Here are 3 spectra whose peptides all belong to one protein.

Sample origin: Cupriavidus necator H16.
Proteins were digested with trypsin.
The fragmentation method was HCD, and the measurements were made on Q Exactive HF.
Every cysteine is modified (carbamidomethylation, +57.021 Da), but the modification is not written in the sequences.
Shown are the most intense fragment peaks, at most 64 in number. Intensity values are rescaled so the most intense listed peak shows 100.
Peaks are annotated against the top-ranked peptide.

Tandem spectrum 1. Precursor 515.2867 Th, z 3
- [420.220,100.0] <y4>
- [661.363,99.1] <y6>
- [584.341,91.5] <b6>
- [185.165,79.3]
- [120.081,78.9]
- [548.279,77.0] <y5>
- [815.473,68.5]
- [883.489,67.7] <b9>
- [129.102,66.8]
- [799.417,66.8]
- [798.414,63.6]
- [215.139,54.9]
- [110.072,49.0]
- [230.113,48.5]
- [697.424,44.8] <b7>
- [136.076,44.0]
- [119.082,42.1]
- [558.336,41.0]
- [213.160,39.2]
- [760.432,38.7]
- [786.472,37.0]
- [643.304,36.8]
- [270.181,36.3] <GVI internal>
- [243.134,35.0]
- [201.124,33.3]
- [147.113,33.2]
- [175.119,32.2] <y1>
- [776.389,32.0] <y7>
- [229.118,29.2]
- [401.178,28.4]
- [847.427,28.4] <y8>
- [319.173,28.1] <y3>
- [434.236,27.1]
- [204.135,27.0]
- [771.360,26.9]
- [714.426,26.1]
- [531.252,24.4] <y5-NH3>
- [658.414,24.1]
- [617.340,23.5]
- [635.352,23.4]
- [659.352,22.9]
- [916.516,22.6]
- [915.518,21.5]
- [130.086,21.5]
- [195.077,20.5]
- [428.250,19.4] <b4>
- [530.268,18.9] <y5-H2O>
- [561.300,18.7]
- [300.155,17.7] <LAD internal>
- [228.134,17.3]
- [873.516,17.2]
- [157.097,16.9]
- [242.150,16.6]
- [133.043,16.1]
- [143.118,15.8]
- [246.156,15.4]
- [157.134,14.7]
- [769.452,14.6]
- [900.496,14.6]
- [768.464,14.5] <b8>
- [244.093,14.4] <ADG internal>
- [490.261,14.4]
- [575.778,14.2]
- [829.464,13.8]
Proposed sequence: KLADGVIADLQTSGR
Estimated probability: 0.99

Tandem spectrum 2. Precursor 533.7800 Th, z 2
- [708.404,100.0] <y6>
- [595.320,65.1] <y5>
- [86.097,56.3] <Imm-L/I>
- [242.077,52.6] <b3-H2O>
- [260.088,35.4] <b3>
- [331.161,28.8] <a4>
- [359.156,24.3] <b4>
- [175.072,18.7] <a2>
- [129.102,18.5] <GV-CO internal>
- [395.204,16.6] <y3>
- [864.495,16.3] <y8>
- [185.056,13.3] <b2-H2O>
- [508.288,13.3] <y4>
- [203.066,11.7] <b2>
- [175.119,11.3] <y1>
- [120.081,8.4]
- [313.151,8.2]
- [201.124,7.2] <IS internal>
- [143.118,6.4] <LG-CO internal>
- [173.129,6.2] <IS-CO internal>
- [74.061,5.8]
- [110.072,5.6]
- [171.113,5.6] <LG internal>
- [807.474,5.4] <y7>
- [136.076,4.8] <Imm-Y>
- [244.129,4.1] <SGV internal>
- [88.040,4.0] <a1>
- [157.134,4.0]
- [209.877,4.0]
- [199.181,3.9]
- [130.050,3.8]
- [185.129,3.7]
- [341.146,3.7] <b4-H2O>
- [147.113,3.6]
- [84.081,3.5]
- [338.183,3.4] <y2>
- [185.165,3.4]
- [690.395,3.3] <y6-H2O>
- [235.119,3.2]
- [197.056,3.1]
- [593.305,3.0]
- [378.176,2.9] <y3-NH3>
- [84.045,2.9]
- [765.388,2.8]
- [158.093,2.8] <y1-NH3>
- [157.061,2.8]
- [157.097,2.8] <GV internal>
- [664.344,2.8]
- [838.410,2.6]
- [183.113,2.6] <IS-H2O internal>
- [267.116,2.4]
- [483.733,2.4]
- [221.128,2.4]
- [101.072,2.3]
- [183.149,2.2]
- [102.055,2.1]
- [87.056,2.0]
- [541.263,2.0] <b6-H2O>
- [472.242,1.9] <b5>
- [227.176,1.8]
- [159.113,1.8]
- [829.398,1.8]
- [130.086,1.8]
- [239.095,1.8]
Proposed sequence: DSGVISLGYR
Estimated probability: 0.99

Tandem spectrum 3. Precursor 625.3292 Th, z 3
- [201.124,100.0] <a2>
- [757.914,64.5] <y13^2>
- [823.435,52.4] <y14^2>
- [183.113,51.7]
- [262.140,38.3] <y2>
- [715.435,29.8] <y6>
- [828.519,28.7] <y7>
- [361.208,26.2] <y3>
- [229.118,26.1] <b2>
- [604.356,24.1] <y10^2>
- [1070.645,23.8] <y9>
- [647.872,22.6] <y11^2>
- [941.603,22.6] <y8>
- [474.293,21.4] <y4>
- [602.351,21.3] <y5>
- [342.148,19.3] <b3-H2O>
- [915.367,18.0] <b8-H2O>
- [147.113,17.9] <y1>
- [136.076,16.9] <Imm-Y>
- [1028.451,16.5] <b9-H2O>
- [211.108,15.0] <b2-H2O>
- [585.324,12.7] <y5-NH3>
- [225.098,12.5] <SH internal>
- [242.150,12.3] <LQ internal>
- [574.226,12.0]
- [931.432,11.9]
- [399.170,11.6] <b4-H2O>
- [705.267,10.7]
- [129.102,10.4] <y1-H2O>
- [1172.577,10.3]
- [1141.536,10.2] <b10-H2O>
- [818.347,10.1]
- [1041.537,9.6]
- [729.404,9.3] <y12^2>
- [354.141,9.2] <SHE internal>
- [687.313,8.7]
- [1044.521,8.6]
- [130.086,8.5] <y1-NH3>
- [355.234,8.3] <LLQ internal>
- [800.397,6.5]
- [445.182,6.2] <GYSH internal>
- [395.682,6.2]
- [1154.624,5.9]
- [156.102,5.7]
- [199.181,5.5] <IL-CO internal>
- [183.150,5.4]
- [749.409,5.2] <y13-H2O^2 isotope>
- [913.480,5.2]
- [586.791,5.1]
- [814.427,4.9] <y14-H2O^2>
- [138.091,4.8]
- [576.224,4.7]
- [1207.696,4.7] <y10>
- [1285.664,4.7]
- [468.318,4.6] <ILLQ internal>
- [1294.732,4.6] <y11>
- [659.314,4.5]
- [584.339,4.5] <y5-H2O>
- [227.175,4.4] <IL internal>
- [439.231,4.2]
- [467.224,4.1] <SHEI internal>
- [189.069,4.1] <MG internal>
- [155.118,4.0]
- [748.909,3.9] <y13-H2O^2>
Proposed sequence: EVMGYSHEILLQIVDK
Estimated probability: 0.99

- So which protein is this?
  ABC-type transporter, periplasmic component: PAAT family (H16_A0771, Q0KDK3).

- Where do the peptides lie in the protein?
  DSGVISLGYR (40-49), EVMGYSHEILLQIVDK (62-77), KLADGVIADLQTSGR (248-262).

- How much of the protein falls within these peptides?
  covered=41; length=303 residues; coverage=14%